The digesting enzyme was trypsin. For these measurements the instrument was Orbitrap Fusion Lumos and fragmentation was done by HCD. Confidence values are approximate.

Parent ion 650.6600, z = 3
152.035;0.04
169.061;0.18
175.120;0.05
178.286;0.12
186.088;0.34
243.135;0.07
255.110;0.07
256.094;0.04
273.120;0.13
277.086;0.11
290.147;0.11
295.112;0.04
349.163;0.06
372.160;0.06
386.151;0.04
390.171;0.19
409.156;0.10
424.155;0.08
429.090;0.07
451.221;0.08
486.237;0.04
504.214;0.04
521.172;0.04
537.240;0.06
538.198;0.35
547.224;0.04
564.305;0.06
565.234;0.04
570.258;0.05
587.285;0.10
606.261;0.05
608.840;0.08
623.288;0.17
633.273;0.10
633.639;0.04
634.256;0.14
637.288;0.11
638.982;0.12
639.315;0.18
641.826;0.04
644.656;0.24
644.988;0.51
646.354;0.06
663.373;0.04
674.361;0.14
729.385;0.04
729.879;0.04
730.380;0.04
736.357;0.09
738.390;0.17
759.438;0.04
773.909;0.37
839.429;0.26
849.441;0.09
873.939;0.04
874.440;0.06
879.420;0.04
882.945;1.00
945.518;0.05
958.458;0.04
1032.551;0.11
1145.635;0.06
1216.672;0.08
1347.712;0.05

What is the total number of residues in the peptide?
Peptide length = 17 residues.

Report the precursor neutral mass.
1948.958 Da, found by subtracting 1.00728 from the m/z and multiplying the difference by 3.

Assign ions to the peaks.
{"b2-NH3": 169.061, "y1": 175.120, "b2": 186.088, "b3-H2O": 255.110, "b3-NH3": 256.094, "b3": 273.120, "y2": 290.147, "b4-H2O": 386.151, "y10^2+": 608.840, "precursor-H2O^3+": 644.656, "precursor-NH3^3+": 644.988, "y5": 646.354, "y11^2+": 674.361, "y12-H2O^2+": 729.385, "y12-NH3^2+": 729.879, "y12-NH3^2+ isotope": 730.380, "y12^2+": 738.390, "y6": 759.438, "y13^2+": 773.909, "y14^2+": 839.429, "y15-H2O^2+": 873.939, "y15-H2O^2+ isotope": 874.440, "b16-H2O^2+": 879.420, "y15^2+": 882.945, "y7": 945.518, "y8": 1032.551, "y9": 1145.635, "y10": 1216.672, "y11": 1347.712}

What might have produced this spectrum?
  GQSMAQMALSWLLKDDR - almost certain, 99%

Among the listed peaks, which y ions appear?
y1, y2, y5, y6, y7, y8, y9, y10, y11, y12, y13, y14 and y15.

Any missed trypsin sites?
1, located after K14.

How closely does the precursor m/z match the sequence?
Error +4.2 ppm vs. calculated m/z 650.6572.